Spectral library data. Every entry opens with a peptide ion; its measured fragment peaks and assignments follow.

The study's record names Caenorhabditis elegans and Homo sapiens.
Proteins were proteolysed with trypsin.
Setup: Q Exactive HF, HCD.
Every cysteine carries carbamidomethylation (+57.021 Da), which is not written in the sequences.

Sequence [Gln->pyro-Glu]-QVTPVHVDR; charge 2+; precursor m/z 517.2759
- mz:72.082, ab:16, assignment:V immonium
- mz:74.061, ab:28, assignment:T immonium
- mz:84.045, ab:15, assignment:a1
- mz:84.081, ab:12
- mz:86.097, ab:100
- mz:87.056, ab:10
- mz:88.040, ab:8, assignment:D immonium
- mz:102.056, ab:28
- mz:110.072, ab:91, assignment:H immonium
- mz:120.081, ab:20
- mz:129.103, ab:19
- mz:130.050, ab:9
- mz:130.086, ab:11
- mz:136.076, ab:47
- mz:147.113, ab:18
- mz:156.077, ab:8
- mz:157.133, ab:9
- mz:158.060, ab:7
- mz:158.093, ab:7, assignment:y1-NH3
- mz:159.076, ab:8
- mz:166.062, ab:14
- mz:169.134, ab:29
- mz:173.092, ab:8
- mz:175.071, ab:10
- mz:175.087, ab:8
- mz:175.119, ab:49, assignment:y1
- mz:183.113, ab:17, assignment:a2
- mz:189.087, ab:15
- mz:192.102, ab:6
- mz:197.128, ab:8
- mz:199.107, ab:7
- mz:200.139, ab:6
- mz:201.124, ab:10
- mz:204.134, ab:7
- mz:209.139, ab:8
- mz:211.108, ab:6, assignment:b2
- mz:217.082, ab:16
- mz:223.155, ab:7
- mz:227.103, ab:7
- mz:237.136, ab:16
- mz:244.165, ab:6
- mz:251.151, ab:9
- mz:258.099, ab:7
- mz:263.640, ab:28, assignment:y4++
- mz:275.126, ab:17
- mz:288.202, ab:13
- mz:290.145, ab:8, assignment:y2
- mz:312.153, ab:9, assignment:b3
- mz:313.174, ab:7, assignment:y5++
- mz:331.125, ab:6
- mz:336.202, ab:7, assignment:internal VHV
- mz:361.700, ab:41, assignment:y6++
- mz:389.214, ab:18, assignment:y3
- mz:412.226, ab:9, assignment:y7++
- mz:456.220, ab:7
- mz:526.275, ab:38, assignment:y4
- mz:531.286, ab:8
- mz:591.292, ab:21
- mz:625.347, ab:11, assignment:y5
- mz:704.374, ab:7
- mz:722.395, ab:33, assignment:y6
- mz:818.419, ab:12
- mz:869.467, ab:6
- mz:942.468, ab:9
Assignment confidence: high, 99%

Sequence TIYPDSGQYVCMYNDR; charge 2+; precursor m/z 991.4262
- mz:136.076, ab:64, assignment:Y immonium
- mz:147.113, ab:10
- mz:158.091, ab:5, assignment:y1-NH3
- mz:171.112, ab:6
- mz:175.119, ab:49, assignment:y1
- mz:185.092, ab:10, assignment:internal PD-CO
- mz:185.129, ab:7
- mz:187.144, ab:99, assignment:a2
- mz:203.046, ab:4
- mz:203.103, ab:11
- mz:213.086, ab:29, assignment:internal PD
- mz:215.139, ab:88, assignment:b2
- mz:227.104, ab:5
- mz:228.134, ab:5
- mz:233.128, ab:10, assignment:internal YP-CO
- mz:261.121, ab:7, assignment:internal YP
- mz:273.120, ab:7, assignment:y2-NH3
- mz:290.146, ab:9, assignment:y2
- mz:300.118, ab:20, assignment:internal PDS
- mz:302.696, ab:5
- mz:302.728, ab:7
- mz:333.180, ab:6
- mz:374.167, ab:8
- mz:376.148, ab:11, assignment:internal YPD
- mz:404.188, ab:13, assignment:y3
- mz:463.175, ab:6
- mz:485.197, ab:17, assignment:internal PDSGQ
- mz:537.232, ab:5
- mz:567.250, ab:19, assignment:y4
- mz:620.259, ab:7
- mz:630.254, ab:6
- mz:631.238, ab:10
- mz:648.263, ab:17, assignment:internal PDSGQY
- mz:660.855, ab:7
- mz:698.296, ab:12, assignment:y5
- mz:716.359, ab:7
- mz:719.329, ab:6
- mz:720.345, ab:6
- mz:747.330, ab:6
- mz:793.828, ab:6, assignment:y13-H2O++
- mz:794.314, ab:8, assignment:y13-NH3++
- mz:802.827, ab:42, assignment:y13++
- mz:833.402, ab:7
- mz:858.323, ab:63, assignment:y6
- mz:884.357, ab:22, assignment:y14++
- mz:941.437, ab:6
- mz:957.396, ab:40, assignment:y7
- mz:1120.458, ab:47, assignment:y8
- mz:1248.504, ab:16, assignment:y9
- mz:1305.532, ab:31, assignment:y10
- mz:1392.566, ab:47, assignment:y11
- mz:1393.548, ab:14
- mz:1489.626, ab:9
- mz:1507.578, ab:29, assignment:y12
- mz:1587.611, ab:9, assignment:y13-NH3
- mz:1604.646, ab:100, assignment:y13
- mz:1767.696, ab:17, assignment:y14
- mz:1768.723, ab:8
Assignment confidence: high, 99%

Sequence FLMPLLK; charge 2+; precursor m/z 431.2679
- mz:70.066, ab:5, assignment:P immonium
- mz:72.081, ab:4
- mz:84.081, ab:4, assignment:K-NH3 immonium
- mz:86.097, ab:35, assignment:L/I immonium
- mz:98.985, ab:4
- mz:104.053, ab:9, assignment:M immonium
- mz:110.072, ab:2
- mz:120.081, ab:100, assignment:F immonium
- mz:129.102, ab:8, assignment:y1-H2O
- mz:130.086, ab:4, assignment:y1-NH3
- mz:132.081, ab:1
- mz:136.075, ab:1
- mz:147.113, ab:11, assignment:y1
- mz:159.092, ab:3
- mz:169.134, ab:2
- mz:170.060, ab:3
- mz:183.149, ab:7, assignment:internal PL-CO
- mz:199.181, ab:1
- mz:201.106, ab:3, assignment:internal MP-CO
- mz:211.144, ab:16, assignment:internal PL
- mz:214.118, ab:2
- mz:217.137, ab:2, assignment:internal LM-CO
- mz:218.150, ab:2
- mz:229.100, ab:3, assignment:internal MP
- mz:233.165, ab:45, assignment:a2
- mz:242.186, ab:3, assignment:y2-H2O
- mz:245.132, ab:3, assignment:internal LM
- mz:260.197, ab:15, assignment:y2
- mz:261.160, ab:13, assignment:b2
- mz:285.156, ab:1
- mz:302.702, ab:1
- mz:315.167, ab:1
- mz:318.178, ab:1
- mz:324.175, ab:4
- mz:324.229, ab:10, assignment:internal PLL
- mz:342.185, ab:17, assignment:internal LMP
- mz:361.027, ab:1
- mz:373.281, ab:4, assignment:y3
- mz:427.274, ab:4
- mz:437.313, ab:1
- mz:452.322, ab:1, assignment:y4-H2O
- mz:455.269, ab:5, assignment:internal LMPL
- mz:470.334, ab:23, assignment:y4
- mz:471.345, ab:3
- mz:583.367, ab:3
- mz:601.375, ab:15, assignment:y5
- mz:714.461, ab:4, assignment:y6
Assignment confidence: high, 99%

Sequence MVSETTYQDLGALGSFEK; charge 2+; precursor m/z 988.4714
- mz:136.076, ab:40, assignment:Y immonium
- mz:147.113, ab:55, assignment:y1
- mz:158.101, ab:26
- mz:159.092, ab:14
- mz:175.119, ab:35
- mz:187.108, ab:15, assignment:internal VS
- mz:199.180, ab:43
- mz:201.123, ab:24, assignment:internal DL-CO
- mz:203.121, ab:100, assignment:a2
- mz:211.144, ab:25
- mz:217.082, ab:30, assignment:internal SE
- mz:223.108, ab:34
- mz:227.175, ab:32
- mz:229.119, ab:37, assignment:internal DL
- mz:231.117, ab:52, assignment:b2
- mz:240.134, ab:20
- mz:243.134, ab:26
- mz:258.142, ab:30, assignment:y2-H2O
- mz:276.157, ab:35, assignment:y2
- mz:277.119, ab:15, assignment:internal FE
- mz:300.121, ab:19
- mz:318.143, ab:15
- mz:366.129, ab:22
- mz:401.168, ab:22
- mz:423.225, ab:37, assignment:y3
- mz:452.297, ab:19
- mz:490.753, ab:14
- mz:510.258, ab:22, assignment:y4
- mz:524.275, ab:29
- mz:547.300, ab:25
- mz:567.279, ab:56, assignment:y5
- mz:639.344, ab:15
- mz:677.340, ab:16
- mz:680.365, ab:33, assignment:y6
- mz:703.393, ab:23
- mz:721.399, ab:25
- mz:747.423, ab:15
- mz:751.400, ab:16, assignment:y7
- mz:786.450, ab:41
- mz:808.423, ab:53, assignment:y8
- mz:860.507, ab:17
- mz:921.507, ab:24, assignment:y9
- mz:970.494, ab:19
- mz:979.485, ab:15
- mz:980.499, ab:32
- mz:1034.500, ab:35
- mz:1036.527, ab:30, assignment:y10
- mz:1093.585, ab:22
- mz:1146.550, ab:14
- mz:1147.571, ab:27, assignment:y11-NH3
- mz:1163.539, ab:46
- mz:1164.571, ab:37
- mz:1239.570, ab:17
- mz:1276.620, ab:33
- mz:1327.665, ab:25, assignment:y12
- mz:1328.647, ab:17
- mz:1353.671, ab:34
- mz:1428.699, ab:22, assignment:y13
- mz:1443.740, ab:14
- mz:1491.705, ab:20
- mz:1520.815, ab:15
- mz:1521.825, ab:16
- mz:1529.751, ab:15, assignment:y14
- mz:1745.807, ab:14, assignment:y16
Assignment confidence: high, 99%

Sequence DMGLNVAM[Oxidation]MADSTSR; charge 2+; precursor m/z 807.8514
- mz:120.081, ab:25
- mz:129.103, ab:25
- mz:130.087, ab:15
- mz:133.065, ab:18
- mz:136.076, ab:32
- mz:143.118, ab:14
- mz:147.113, ab:24
- mz:159.076, ab:14
- mz:169.097, ab:10
- mz:171.077, ab:19
- mz:171.113, ab:15
- mz:175.119, ab:32, assignment:y1
- mz:185.129, ab:11
- mz:185.165, ab:14
- mz:186.124, ab:14
- mz:187.072, ab:44
- mz:200.103, ab:33
- mz:200.138, ab:12
- mz:201.124, ab:10
- mz:213.086, ab:10
- mz:213.160, ab:14
- mz:214.119, ab:10
- mz:219.080, ab:36, assignment:a2
- mz:228.135, ab:18
- mz:244.166, ab:35
- mz:247.075, ab:47, assignment:b2
- mz:258.108, ab:37
- mz:258.144, ab:11
- mz:271.140, ab:22
- mz:275.135, ab:11
- mz:284.198, ab:11
- mz:285.156, ab:22, assignment:internal GLN
- mz:304.096, ab:100, assignment:b3
- mz:328.168, ab:10
- mz:331.198, ab:17
- mz:386.165, ab:19
- mz:389.181, ab:11
- mz:432.247, ab:21
- mz:440.174, ab:9
- mz:450.231, ab:42, assignment:y4
- mz:457.204, ab:42
- mz:486.199, ab:10
- mz:514.198, ab:11, assignment:b5-NH3
- mz:565.256, ab:19, assignment:y5
- mz:570.288, ab:21
- mz:587.362, ab:12
- mz:634.305, ab:13
- mz:636.294, ab:24, assignment:y6
- mz:748.350, ab:26
- mz:767.335, ab:27, assignment:y7
- mz:813.491, ab:21
- mz:850.373, ab:26, assignment:y8-CH4SO
- mz:861.432, ab:29
- mz:914.368, ab:20, assignment:y8
- mz:921.412, ab:78, assignment:y9-CH4SO
- mz:932.469, ab:66
- mz:985.408, ab:50, assignment:y9
- mz:1020.473, ab:25, assignment:y10-CH4SO
- mz:1045.555, ab:55
- mz:1084.476, ab:15, assignment:y10
- mz:1134.523, ab:39, assignment:y11-CH4SO
- mz:1158.639, ab:28
- mz:1198.521, ab:23, assignment:y11
- mz:1229.669, ab:24
Assignment confidence: high, 98%